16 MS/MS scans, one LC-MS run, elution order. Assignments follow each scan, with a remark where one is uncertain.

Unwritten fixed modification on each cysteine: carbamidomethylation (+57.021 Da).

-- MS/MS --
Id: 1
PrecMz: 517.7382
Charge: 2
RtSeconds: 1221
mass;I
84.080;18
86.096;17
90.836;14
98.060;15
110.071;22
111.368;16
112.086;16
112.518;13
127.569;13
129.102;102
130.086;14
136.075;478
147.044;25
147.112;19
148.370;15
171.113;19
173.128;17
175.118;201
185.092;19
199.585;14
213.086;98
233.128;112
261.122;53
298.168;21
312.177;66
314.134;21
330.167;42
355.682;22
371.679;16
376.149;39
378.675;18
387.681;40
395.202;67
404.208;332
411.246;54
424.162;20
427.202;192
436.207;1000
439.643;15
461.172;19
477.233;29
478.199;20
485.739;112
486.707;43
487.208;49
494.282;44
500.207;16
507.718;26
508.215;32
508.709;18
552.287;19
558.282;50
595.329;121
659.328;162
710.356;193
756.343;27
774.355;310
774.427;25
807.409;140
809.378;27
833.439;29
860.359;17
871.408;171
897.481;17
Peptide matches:
* YPDTM[+15.9949]VHR [0.99]
Formula: C44H67N13O14S
Monoisotopic mass: 1033.4651 Da
Precursor mass error: -3.2 ppm
Intensity explained: 84%
Protein match: Ribonuclease R (rnr, A0A2A6ED55)
Residues the ladder does not order: none
Peaks accounted for:
- imm. H, 110.071
- imm. R-NH3, 112.086
- imm. Y, 136.075
- y1, 175.118
- internal PD-CO, 185.092
- internal PD, 213.086
- a2, 233.128
- b2, 261.122
- y5-CH4SO^2+, 298.168
- y2, 312.177
- internal PDT, 314.134
- y5^2+, 330.167
- y6-CH4SO^2+, 355.682
- b3, 376.149
- y6-H2O^2+, 378.675
- y6^2+, 387.681
- y7-CH4SO^2+, 404.208
- y3, 411.246
- y7-H2O^2+, 427.202
- y7^2+, 436.207
- internal PDTM[+15.9949], 461.172
- precursor-CH4SO^2+, 485.739
- y4-CH4SO, 494.282
- y4, 558.282
- y5-CH4SO, 595.329
- y5, 659.328
- y6-CH4SO, 710.356
- y6-H2O, 756.343
- y6, 774.355
- y7-CH4SO, 807.409
- b7, 860.359
- y7, 871.408

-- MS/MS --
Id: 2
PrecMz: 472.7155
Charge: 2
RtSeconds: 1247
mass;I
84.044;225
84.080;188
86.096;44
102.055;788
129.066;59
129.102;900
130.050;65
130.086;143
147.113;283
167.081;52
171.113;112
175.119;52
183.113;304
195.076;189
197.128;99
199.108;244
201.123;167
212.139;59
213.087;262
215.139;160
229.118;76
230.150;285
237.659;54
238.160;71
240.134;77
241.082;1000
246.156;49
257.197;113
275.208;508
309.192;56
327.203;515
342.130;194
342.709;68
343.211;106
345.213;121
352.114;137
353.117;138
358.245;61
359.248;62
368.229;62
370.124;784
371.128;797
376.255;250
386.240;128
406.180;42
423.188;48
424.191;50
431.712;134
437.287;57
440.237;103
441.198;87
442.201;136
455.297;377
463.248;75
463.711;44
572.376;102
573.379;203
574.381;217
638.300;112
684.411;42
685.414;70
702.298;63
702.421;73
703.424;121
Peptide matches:
* EIDM[+15.9949]GHAR [0.90]
Formula: C37H61N13O14S
Monoisotopic mass: 943.4182 Da
Precursor mass error: -1.8 ppm
Intensity explained: 14%
Residues the ladder does not order: E1-I2, D3-M4, G5-H6
Peaks accounted for:
- imm. E-H2O, 84.044
- imm. L/I, 86.096
- a1, 102.055
- y1, 175.119
- a2, 215.139
- y2, 246.156
- y4, 440.237
- b4-CH4SO, 441.198
- precursor-H2O^2+, 463.711
- y6-CH4SO, 638.300
- y6, 702.298

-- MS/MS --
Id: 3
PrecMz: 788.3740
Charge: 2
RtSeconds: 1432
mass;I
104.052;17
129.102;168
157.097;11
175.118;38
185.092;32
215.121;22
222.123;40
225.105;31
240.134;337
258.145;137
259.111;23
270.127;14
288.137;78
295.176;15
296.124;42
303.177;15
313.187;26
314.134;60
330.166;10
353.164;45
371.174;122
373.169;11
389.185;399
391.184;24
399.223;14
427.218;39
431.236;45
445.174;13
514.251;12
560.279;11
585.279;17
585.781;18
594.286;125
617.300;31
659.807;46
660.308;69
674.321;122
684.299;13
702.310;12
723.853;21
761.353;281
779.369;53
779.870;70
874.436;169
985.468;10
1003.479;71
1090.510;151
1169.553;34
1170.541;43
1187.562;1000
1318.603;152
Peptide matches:
* EKMPSELSGGEQQR [0.99]
Formula: C63H106N20O25S
Monoisotopic mass: 1574.7359 Da
Precursor mass error: -1.5 ppm
Intensity explained: 88%
Residues the ladder does not order: none
Peaks accounted for:
- imm. M, 104.052
- internal PS-CO, 157.097
- y1, 175.118
- internal PS, 185.092
- b2-H2O, 240.134
- b2, 258.145
- internal PSE-H2O, 296.124
- y2, 303.177
- internal PSE, 314.134
- internal SEL, 330.166
- b3-H2O, 371.174
- b3, 389.185
- internal PSEL, 427.218
- y3, 431.236
- internal MPSE, 445.174
- internal PSELS, 514.251
- y4, 560.279
- y11-H2O^2+, 585.279
- y11-H2O^2+ 13C, 585.781
- y11^2+, 594.286
- y5, 617.300
- y12^2+, 659.807
- y12^2+ 13C, 660.308
- y6, 674.321
- b6-H2O, 684.299
- b6, 702.310
- y13^2+, 723.853
- y7, 761.353
- precursor-H2O^2+, 779.369
- precursor-H2O^2+ 13C, 779.870
- y8, 874.436
- y9-H2O, 985.468
- y9, 1003.479
- y10, 1090.510
- y11-H2O, 1169.553
- y11-NH3, 1170.541
- y11, 1187.562
- y12, 1318.603

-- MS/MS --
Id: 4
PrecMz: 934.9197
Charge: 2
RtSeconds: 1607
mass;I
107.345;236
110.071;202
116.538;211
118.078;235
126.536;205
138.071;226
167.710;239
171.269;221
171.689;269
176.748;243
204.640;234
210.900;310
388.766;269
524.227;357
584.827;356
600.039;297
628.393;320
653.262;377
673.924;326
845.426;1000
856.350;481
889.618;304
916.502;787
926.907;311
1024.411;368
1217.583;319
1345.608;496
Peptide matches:
* AEWHEENQPQQMVSR [0.60]
Peaks accounted for:
- imm. H, 110.071
- b4, 524.227
- b5, 653.262
- y7, 845.426
- b8, 1024.411
- y11, 1345.608

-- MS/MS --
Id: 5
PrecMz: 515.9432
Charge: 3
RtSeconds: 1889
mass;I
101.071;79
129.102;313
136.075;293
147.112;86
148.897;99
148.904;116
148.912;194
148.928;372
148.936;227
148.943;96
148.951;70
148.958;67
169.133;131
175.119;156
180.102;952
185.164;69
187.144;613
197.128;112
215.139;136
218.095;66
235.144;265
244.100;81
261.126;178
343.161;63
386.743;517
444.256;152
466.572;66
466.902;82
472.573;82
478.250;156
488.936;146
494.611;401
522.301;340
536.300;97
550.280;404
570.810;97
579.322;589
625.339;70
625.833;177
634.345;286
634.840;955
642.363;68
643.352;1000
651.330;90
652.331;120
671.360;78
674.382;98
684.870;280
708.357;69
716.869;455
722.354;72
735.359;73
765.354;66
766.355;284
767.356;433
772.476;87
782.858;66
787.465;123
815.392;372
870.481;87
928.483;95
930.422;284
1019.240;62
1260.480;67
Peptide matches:
* LM[+15.9949]QNGVDISQIRR [0.99]
Formula: C63H112N22O21S
Monoisotopic mass: 1544.8093 Da
Precursor mass error: -1.0 ppm
Intensity explained: 44%
Residues the ladder does not order: G5-V6, I8-R12
Peaks accounted for:
- imm. Q, 101.071
- y1, 175.119
- b2-CH4SO, 197.128
- b2, 261.126
- y6^2+, 386.743
- y7^2+, 444.256
- y12^3+, 478.250
- precursor-CH4SO^3+, 494.611
- y9^2+, 522.301
- y10-NH3^2+, 570.810
- y10^2+, 579.322
- y11-H2O^2+, 634.345
- y11-NH3^2+, 634.840
- y5-NH3, 642.363
- y11^2+, 643.352
- y12-CH4SO^2+, 684.870
- y12-NH3^2+, 708.357
- y12^2+, 716.869
- y6, 772.476
- y7-NH3, 870.481

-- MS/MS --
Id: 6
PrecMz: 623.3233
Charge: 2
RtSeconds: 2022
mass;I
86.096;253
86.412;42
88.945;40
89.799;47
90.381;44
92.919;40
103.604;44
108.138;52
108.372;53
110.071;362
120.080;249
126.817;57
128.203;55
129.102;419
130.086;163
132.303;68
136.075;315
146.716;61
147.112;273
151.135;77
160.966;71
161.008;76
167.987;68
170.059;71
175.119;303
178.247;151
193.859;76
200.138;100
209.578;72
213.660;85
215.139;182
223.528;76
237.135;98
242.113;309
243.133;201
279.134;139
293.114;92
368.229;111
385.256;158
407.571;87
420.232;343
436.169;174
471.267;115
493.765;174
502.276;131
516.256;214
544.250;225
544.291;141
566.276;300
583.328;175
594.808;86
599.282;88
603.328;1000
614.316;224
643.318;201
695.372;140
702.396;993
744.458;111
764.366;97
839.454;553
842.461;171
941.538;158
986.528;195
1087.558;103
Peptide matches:
* GTTFHVSMPIR [0.99]
Formula: C55H88N16O15S
Monoisotopic mass: 1244.6336 Da
Precursor mass error: -1.2 ppm
Intensity explained: 55%
Residues the ladder does not order: S7-M8, P9-I10
Peaks accounted for:
- imm. L/I, 86.096
- imm. H, 110.071
- imm. F, 120.080
- y1, 175.119
- internal HV, 237.135
- b3-H2O, 242.113
- y3-NH3, 368.229
- y3, 385.256
- y7^2+, 420.232
- y8^2+, 493.765
- a5, 516.256
- b5, 544.250
- y9^2+, 544.291
- y10^2+, 594.808
- y5, 603.328
- precursor-H2O^2+, 614.316
- b6, 643.318
- y6, 702.396
- y7, 839.454
- y8, 986.528

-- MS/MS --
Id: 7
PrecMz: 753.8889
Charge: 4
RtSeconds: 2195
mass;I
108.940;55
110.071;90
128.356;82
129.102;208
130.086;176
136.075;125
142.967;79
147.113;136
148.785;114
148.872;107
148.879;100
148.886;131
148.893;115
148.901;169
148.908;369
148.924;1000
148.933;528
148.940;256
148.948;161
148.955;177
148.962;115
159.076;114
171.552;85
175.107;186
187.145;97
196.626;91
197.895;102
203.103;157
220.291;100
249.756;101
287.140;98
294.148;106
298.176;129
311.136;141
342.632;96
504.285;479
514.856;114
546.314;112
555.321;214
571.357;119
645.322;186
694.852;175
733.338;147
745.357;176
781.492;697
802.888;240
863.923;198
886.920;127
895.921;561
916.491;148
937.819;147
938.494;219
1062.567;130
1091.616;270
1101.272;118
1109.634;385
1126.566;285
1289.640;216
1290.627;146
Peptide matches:
* TTIVRPIPSGSLGETDVYGAQQHTPLM[+15.9949]K [0.90]
Formula: C131H214N36O43S
Monoisotopic mass: 3011.5386 Da
Precursor mass error: -4.0 ppm
Intensity explained: 50%
Residues the ladder does not order: I3-R5, P6-I7, P8-S11, G13-E14, T15-D16, G19-T24, P25-L26
Peaks accounted for:
- imm. H, 110.071
- y1-H2O, 129.102
- y1-NH3, 130.086
- imm. Y, 136.075
- y1, 147.113
- a2, 175.107
- b2, 203.103
- y2, 294.148
- b3-H2O, 298.176
- y4, 504.285
- b11-H2O^2+, 546.314
- b11^2+, 555.321
- b5, 571.357
- y11^2+, 645.322
- y12^2+, 694.852
- b7, 781.492
- y14^2+, 802.888
- y16-CH4SO^2+, 863.923
- y16-H2O^2+, 886.920
- y16^2+, 895.921
- y10-CH4SO, 1062.567
- b11-H2O, 1091.616
- b11, 1109.634
- y10, 1126.566
- y11, 1289.640

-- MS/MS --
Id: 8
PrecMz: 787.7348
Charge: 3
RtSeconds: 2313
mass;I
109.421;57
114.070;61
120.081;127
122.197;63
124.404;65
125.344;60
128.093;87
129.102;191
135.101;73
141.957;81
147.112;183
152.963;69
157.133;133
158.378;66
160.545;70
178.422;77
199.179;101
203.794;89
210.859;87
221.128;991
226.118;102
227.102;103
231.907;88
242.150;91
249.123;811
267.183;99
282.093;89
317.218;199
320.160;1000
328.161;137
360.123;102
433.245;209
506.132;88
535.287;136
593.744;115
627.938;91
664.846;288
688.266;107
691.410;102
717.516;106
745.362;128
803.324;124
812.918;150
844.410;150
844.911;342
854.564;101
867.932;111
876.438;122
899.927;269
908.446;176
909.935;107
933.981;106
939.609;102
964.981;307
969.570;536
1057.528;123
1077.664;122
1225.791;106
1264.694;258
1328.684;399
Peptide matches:
* TFAIIQAQCPM[+15.9949]DPNKAEIAVK [0.90]
Formula: C103H169N27O32S2
Monoisotopic mass: 2360.1868 Da
Precursor mass error: -1.8 ppm
Intensity explained: 62%
Residues the ladder does not order: T1-F2, A7-C9, P10-D12, P13-I18, A19-V20
Peaks accounted for:
- imm. F, 120.081
- y1-H2O, 129.102
- y1, 147.112
- a2, 221.128
- internal IQ, 242.150
- b2, 249.123
- y3, 317.218
- b3, 320.160
- internal QAQ, 328.161
- internal PM[+15.9949]D, 360.123
- b4, 433.245
- y12^2+, 664.846
- y15^2+, 844.410
- y16-CH4SO^2+, 876.438
- y16-NH3^2+, 899.927
- y16^2+, 908.446
- y17^2+, 964.981
- y9, 969.570
- y12-CH4SO, 1264.694
- y12, 1328.684

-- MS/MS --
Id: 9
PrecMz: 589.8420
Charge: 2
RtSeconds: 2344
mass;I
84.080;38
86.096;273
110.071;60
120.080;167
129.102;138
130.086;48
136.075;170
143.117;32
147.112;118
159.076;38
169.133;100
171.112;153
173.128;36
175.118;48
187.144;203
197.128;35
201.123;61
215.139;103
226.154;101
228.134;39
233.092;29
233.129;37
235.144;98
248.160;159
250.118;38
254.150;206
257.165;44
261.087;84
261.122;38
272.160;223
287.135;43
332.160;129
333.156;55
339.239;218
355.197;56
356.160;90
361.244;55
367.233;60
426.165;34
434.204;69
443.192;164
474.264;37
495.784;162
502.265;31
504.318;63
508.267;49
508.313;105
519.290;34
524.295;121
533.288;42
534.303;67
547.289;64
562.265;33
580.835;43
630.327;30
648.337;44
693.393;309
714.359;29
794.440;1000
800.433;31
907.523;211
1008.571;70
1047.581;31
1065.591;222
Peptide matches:
* LGTITGQFLTK [0.99]
Formula: C54H91N13O16
Monoisotopic mass: 1177.6707 Da
Precursor mass error: -1.0 ppm
Intensity explained: 67%
Residues the ladder does not order: G6-Q7
Peaks accounted for:
- imm. K-NH3, 84.080
- imm. L/I, 86.096
- imm. F, 120.080
- y1-H2O, 129.102
- y1-NH3, 130.086
- a2, 143.117
- y1, 147.112
- internal GT, 159.076
- b2, 171.112
- internal TI-CO, 187.144
- internal TI-H2O, 197.128
- internal TI, 215.139
- y2, 248.160
- b3-H2O, 254.150
- b3, 272.160
- internal TGQ, 287.135
- internal GQF, 333.156
- y3, 361.244
- b4-H2O, 367.233
- internal TGQF, 434.204
- y9-H2O^2+, 495.784
- y4, 508.313
- y10-H2O^2+, 524.295
- precursor-H2O^2+, 580.835
- y6, 693.393
- y7, 794.440
- b8-H2O, 800.433
- y8, 907.523
- y9, 1008.571
- y10-H2O, 1047.581
- y10, 1065.591

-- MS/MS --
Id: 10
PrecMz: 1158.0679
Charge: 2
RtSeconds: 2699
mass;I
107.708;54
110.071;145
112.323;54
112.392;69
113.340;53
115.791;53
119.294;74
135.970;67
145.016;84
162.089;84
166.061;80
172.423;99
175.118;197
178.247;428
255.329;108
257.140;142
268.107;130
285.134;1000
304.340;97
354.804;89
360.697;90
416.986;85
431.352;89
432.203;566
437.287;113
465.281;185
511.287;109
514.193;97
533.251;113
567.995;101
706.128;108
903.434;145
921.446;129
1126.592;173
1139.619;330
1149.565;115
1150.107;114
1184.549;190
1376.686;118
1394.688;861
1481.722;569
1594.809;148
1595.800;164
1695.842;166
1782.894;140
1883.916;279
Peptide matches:
* FHFTSTLSPITNLSYSTAGDR [0.90]
Formula: C103H155N27O34
Monoisotopic mass: 2314.1230 Da
Precursor mass error: -0.7 ppm
Intensity explained: 62%
Residues the ladder does not order: F1-H2, P9-I10, T11-D20
Peaks accounted for:
- imm. H, 110.071
- y1, 175.118
- a2, 257.140
- b2, 285.134
- b3, 432.203
- b4, 533.251
- b8-H2O, 903.434
- b8, 921.446
- precursor-NH3^2+, 1149.565
- y11, 1184.549
- y13-H2O, 1376.686
- y13, 1394.688
- y14, 1481.722
- y15, 1594.809
- y15 13C, 1595.800
- y16, 1695.842
- y17, 1782.894
- y18, 1883.916

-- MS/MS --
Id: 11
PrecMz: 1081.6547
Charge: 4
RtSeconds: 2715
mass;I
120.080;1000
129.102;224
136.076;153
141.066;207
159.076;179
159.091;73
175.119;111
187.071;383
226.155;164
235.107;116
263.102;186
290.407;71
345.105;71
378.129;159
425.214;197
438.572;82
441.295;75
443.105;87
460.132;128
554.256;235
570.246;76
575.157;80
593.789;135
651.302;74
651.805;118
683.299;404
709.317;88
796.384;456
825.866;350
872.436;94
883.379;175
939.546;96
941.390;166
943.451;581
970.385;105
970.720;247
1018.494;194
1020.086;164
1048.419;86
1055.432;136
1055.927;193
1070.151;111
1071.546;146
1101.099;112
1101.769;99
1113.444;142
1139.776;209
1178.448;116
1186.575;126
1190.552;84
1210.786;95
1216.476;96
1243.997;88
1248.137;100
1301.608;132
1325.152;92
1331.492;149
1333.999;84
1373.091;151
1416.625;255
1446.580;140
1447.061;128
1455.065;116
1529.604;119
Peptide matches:
* GEFDDNDDDEDFPKDNDDDNDDDSFDDDKFIEESYR selected as M+1 [0.85]
Formula: C178H240N44O83
Monoisotopic mass: 4321.5912 Da
Intensity explained: 64%
Residues the ladder does not order: G1-E2, F3-F12, P13-D19, N20-D22, S24-F25, S34-Y35
Peaks accounted for:
- imm. F, 120.080
- imm. Y, 136.076
- a2, 159.076
- y1, 175.119
- b2, 187.071
- internal PK, 226.155
- internal SF, 235.107
- internal FD, 263.102
- internal DDN, 345.105
- internal FDD, 378.129
- y3, 425.214
- internal DDND, 460.132
- y4, 554.256
- y9^2+, 593.789
- y10^2+, 651.302
- y10^2+ 13C, 651.805
- y5, 683.299
- y6, 796.384
- y13^2+, 825.866
- y14^2+, 883.379
- y7, 943.451
- y24^3+, 970.385
- y24^3+ 13C, 970.720
- y17^2+, 1055.432
- y17^2+ 13C, 1055.927
- y8, 1071.546
- y9, 1186.575
- y10, 1301.608
- y22-NH3^2+, 1333.999
- y11, 1416.625
- y24^2+, 1455.065

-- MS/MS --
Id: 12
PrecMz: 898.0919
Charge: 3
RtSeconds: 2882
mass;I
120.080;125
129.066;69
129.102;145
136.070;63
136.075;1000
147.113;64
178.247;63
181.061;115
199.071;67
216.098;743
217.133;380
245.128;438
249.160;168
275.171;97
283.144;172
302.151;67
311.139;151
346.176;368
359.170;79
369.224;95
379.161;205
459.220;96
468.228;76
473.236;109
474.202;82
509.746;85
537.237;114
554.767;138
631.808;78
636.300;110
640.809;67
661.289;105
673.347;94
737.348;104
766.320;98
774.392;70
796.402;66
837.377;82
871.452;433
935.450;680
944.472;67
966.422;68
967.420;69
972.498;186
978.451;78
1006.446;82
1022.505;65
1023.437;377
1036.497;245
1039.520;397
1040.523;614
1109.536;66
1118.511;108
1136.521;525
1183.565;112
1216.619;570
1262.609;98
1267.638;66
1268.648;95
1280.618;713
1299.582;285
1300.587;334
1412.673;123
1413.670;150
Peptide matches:
* ASDGKTNYEGLYIPFTPTSIM[+15.9949]DGAK [0.90]
Formula: C119H182N28O41S
Monoisotopic mass: 2691.2738 Da
Precursor mass error: -7.4 ppm
Intensity explained: 76%
Residues the ladder does not order: A1-K5, T6-Y8, P17-T18, S19-I20, M21-D22, G23-A24
Peaks accounted for:
- imm. F, 120.080
- internal GA, 129.066
- y1-H2O, 129.102
- imm. Y, 136.075
- y1, 147.113
- internal TN, 216.098
- internal PF-CO, 217.133
- internal PF, 245.128
- y3, 275.171
- internal PFT, 346.176
- internal TNY, 379.161
- b5, 459.220
- y9^2+, 468.228
- y5-CH4SO, 473.236
- y10-H2O^2+, 509.746
- y5, 537.237
- y12-H2O^2+, 631.808
- y12^2+, 640.809
- internal PTSIM[+15.9949]D, 661.289
- y7-CH4SO, 673.347
- y7, 737.348
- b8, 837.377
- y9-CH4SO, 871.452
- y9, 935.450
- b9, 966.422
- b9 13C, 967.420
- y10-CH4SO, 972.498
- b10, 1023.437
- y10, 1036.497
- b11-H2O, 1118.511
- b11, 1136.521
- y11, 1183.565
- y12-CH4SO, 1216.619
- y12-H2O, 1262.609
- y12, 1280.618
- b12, 1299.582
- b12 13C, 1300.587
- b13, 1412.673
- b13 13C, 1413.670

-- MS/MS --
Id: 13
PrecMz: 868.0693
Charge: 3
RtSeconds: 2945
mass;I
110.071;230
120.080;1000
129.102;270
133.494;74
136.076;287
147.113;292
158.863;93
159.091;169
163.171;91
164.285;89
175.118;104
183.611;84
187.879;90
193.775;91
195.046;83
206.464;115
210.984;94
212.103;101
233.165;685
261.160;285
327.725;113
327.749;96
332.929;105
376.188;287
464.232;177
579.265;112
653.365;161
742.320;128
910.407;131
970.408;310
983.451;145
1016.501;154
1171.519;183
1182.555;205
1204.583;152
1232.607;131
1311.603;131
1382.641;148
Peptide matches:
* FLDFDGDAPNKAELVNNYDWMK [0.90]
Formula: C118H168N28O37S
Monoisotopic mass: 2601.1846 Da
Precursor mass error: +0.6 ppm
Intensity explained: 69%
Protein match: Tyrosine--tRNA ligase (tyrS, A0A2D3LHY2)
Residues the ladder does not order: F1-L2, F4-K11, L14-V15, W20-M21
Peaks accounted for:
- imm. F, 120.080
- y1-H2O, 129.102
- imm. Y, 136.076
- y1, 147.113
- imm. W, 159.091
- internal PN, 212.103
- a2, 233.165
- b2, 261.160
- b3, 376.188
- y3, 464.232
- y4, 579.265
- internal PNKAEL, 653.365
- y5, 742.320
- y7, 970.408
- y20^2+, 1171.519
- y9, 1182.555
- y10, 1311.603
- y11, 1382.641

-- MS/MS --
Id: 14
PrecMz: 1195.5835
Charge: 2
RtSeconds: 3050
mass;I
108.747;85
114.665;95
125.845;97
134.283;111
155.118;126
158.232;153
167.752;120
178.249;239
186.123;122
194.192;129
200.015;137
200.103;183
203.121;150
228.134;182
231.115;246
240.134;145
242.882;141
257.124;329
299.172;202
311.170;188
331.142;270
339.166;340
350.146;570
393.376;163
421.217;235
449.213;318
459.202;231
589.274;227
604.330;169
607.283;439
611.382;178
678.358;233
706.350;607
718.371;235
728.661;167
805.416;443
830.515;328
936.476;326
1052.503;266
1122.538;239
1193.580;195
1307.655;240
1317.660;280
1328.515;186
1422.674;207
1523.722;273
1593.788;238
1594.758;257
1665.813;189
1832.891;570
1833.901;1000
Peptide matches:
* VMAQGAPAAATDLAADFANGELTGK [0.90]
Formula: C102H164N28O36S
Monoisotopic mass: 2389.1584 Da
Precursor mass error: -2.5 ppm
Intensity explained: 25%
Residues the ladder does not order: V1-M2, A3-A6, P7-L13, A15-D16, F17-A18, G20-K25
Peaks accounted for:
- y2-H2O, 186.123
- a2, 203.121
- b2, 231.115
- y6, 604.330
- y7, 718.371
- y9, 936.476
- y11, 1122.538
- y12, 1193.580
- y19, 1832.891
- y19 13C, 1833.901

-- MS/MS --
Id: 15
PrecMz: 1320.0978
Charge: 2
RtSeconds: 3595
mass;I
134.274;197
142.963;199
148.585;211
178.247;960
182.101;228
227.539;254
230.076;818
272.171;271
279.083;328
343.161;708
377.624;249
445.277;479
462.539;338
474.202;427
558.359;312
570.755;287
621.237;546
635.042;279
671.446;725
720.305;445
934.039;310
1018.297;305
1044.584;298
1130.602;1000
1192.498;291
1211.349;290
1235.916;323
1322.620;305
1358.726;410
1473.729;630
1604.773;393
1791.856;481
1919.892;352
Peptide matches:
* DNIMM[+15.9949]VEGEMDEVSEQDLINALK [0.95]
Formula: C108H179N27O43S3
Monoisotopic mass: 2638.1812 Da
Precursor mass error: -0.1 ppm
Intensity explained: 55%
Protein match: Polyribonucleotide nucleotidyltransferase (pnp, A0A2G9IGZ6)
Residues the ladder does not order: D1-N2, E7-E9, E12-V13, S14-D17, N20-K23
Peaks accounted for:
- b2, 230.076
- internal MM[+15.9949], 279.083
- b3, 343.161
- y4, 445.277
- b4, 474.202
- y5, 558.359
- b5, 621.237
- y6, 671.446
- b6, 720.305
- y10, 1130.602
- y12, 1358.726
- y13, 1473.729
- y14, 1604.773
- y17, 1919.892

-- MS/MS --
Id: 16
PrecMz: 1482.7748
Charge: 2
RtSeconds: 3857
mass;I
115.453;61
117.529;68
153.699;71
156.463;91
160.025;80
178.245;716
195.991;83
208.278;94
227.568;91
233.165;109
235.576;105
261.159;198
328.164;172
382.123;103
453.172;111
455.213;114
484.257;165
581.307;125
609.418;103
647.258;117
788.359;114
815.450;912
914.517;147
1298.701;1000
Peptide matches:
* FLSQPFTVAEQFTGIPGVMVPIEDTIK [0.60]
Peaks accounted for:
- a2, 233.165
- b2, 261.159
- internal PIED, 455.213
- internal PGVMV, 484.257
- y7, 815.450
- y8, 914.517
- y12, 1298.701

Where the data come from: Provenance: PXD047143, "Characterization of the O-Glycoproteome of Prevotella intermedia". organism=Prevotella intermedia ATCC 25611 = DSM 20706. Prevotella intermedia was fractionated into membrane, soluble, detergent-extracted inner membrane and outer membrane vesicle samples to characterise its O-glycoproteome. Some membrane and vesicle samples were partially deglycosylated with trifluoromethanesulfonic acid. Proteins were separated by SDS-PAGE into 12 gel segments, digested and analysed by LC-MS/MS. Cleaved with trypsin. Acquisition was done on Orbitrap Fusion Lumos.